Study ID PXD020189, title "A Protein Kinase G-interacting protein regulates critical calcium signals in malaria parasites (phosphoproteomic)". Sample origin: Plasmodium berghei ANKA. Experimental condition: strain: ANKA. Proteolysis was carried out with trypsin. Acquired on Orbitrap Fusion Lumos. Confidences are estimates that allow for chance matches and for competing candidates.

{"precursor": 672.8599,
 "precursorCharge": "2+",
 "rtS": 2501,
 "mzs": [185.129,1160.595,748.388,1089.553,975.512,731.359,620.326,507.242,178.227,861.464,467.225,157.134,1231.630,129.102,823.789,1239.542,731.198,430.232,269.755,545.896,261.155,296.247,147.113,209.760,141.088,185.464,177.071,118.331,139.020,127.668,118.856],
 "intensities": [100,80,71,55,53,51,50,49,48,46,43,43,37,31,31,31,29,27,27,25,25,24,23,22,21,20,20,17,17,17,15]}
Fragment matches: b2+ (185.129) | y11+ (1160.595) | y7+ (748.388) | y10+ (1089.553) | y9+ (975.512) | y7-NH3+ (731.359) | y6+ (620.326) | y5+ (507.242) | y8+ (861.464) | b5-NH3+ (467.225) | a2+ (157.134) | y12+ (1231.630) | y1-H2O+ (129.102) | y1+ (147.113)
Proposed peptide: IAANNIQLSGTDK - 99%
Chemical formula: C56H97N17O21 | Mass error: +0.6 ppm | Share of listed intensity explained: 64% | Bonds covered: 9 of 12 | Organism: Plasmodium berghei | Order not fixed by the main ion series: S9-D12